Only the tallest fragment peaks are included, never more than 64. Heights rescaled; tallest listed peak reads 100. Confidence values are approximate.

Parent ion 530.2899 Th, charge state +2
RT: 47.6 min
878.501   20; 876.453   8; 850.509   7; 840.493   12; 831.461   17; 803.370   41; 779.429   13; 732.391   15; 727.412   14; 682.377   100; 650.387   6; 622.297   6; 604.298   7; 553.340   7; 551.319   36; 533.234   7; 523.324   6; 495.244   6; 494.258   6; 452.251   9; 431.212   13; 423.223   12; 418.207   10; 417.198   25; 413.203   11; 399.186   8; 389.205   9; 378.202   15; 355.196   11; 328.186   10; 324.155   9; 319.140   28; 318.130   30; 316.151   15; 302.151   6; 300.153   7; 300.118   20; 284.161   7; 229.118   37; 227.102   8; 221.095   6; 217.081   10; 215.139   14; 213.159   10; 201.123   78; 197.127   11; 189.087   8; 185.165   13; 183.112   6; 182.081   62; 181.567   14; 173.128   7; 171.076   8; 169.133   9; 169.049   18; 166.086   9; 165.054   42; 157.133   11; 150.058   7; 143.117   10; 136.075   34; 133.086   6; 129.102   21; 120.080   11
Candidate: DLVKPEPVY
Assignment confidence: 99%
Lower-ranked matches: nothing close
Modified residues: none; Formula: C50H78N10O15; Calculated monoisotopic mass: 1058.5648 Da; Error: +0.4 ppm; Bond coverage: 6 of 8; Protein: Very-long-chain (3R)-3-hydroxyacyl-CoA dehydratase 3 (HACD3, Q9P035)
Assigned peaks: 682.377: b6; 201.123: a2; 182.081: y1; 229.118: b2; 136.075: Imm-Y; 878.501: b8; 831.461: y7; 378.202: y3; 732.391: y6; 779.429: b7; 423.223: internal PEPV; 355.196: internal KPE; 328.186: b3; 324.155: internal PEP; 452.251: internal KPEP; 604.298: y5; 850.509: a8

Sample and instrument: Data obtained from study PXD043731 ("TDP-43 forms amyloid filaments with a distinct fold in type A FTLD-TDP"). Sample from Homo sapiens. Cleaved with chymotrypsin. Instrument: Orbitrap Eclipse; fragmentation: HCD.